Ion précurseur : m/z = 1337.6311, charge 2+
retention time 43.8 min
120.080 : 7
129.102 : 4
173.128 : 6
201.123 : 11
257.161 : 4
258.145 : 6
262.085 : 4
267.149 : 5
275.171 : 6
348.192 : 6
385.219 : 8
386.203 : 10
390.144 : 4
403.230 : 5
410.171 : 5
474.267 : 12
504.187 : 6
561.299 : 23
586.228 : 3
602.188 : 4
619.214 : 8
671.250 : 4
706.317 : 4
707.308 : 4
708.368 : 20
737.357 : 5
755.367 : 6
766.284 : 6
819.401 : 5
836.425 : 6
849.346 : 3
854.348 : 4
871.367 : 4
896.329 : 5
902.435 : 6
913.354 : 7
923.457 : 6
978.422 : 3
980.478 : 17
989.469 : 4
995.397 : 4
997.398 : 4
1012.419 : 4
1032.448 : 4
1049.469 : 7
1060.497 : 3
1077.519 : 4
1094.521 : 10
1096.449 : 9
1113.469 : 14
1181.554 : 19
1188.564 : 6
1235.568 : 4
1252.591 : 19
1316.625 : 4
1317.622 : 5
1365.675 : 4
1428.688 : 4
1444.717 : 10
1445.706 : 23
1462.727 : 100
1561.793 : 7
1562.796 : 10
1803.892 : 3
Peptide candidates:
1. TVFFDNM[+15.9949]GNAVPLASNGSQFSAQQK	secure, 99%
PTMs: oxidation on M7; Chemical formula: C116H176N32O39S; Monoisotopic mass: 2673.2493 Da; Mass error: -0.6 ppm; Bond coverage: 17 of 24; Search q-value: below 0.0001; Neutral mass: 2673.248 Da; Order not shown by the fragments: T1-V2, F4-M7, G8-A10, Q24-K25
Matched peaks: y14 at 1462.727, y5 at 561.299, y14-NH3 at 1445.706, y6 at 708.368, y11 at 1181.554, y12 at 1252.591, y9 at 980.478, b10 at 1113.469, y4 at 474.267, b2 at 201.123, y15 M+1 at 1562.796, y10 at 1094.521, y14-H2O at 1444.717, y3-NH3 at 386.203, b10-NH3 at 1096.449, y3-H2O at 385.219, y15 at 1561.793, Imm-F at 120.080, b10-CH4SO at 1049.469, y7 at 836.425, a2 at 173.128, b3 at 348.192, y8 at 923.457, y2 at 275.171, y2-NH3 at 258.145, internal FFD at 410.171, y3 at 403.230, y7-NH3 at 819.401, b7 at 871.367, y1-H2O at 129.102, internal NM[+15.9949] at 262.085, internal M[+15.9949]GNA at 390.144, b6-NH3 at 707.308, b6-H2O at 706.317, y13 at 1365.675, y2-H2O at 257.161, y12-NH3 at 1235.568, y18 at 1803.892

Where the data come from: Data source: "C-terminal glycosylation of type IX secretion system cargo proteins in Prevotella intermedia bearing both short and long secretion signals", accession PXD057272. The origin of the sample is Prevotella intermedia ATCC 25611 = DSM 20706. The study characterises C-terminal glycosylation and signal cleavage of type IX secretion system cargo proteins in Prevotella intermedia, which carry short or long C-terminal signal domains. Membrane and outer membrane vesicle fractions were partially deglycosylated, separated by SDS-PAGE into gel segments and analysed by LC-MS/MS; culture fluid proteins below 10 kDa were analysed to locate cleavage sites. Recorded for this sample: strain: ATCC 25611; medium: brain-heart infusion and tryptic soy broth with hemin, vitamin K and cysteine; time: 24 h growth. Enzyme: trypsin. For these measurements the instrument was Orbitrap Fusion Lumos.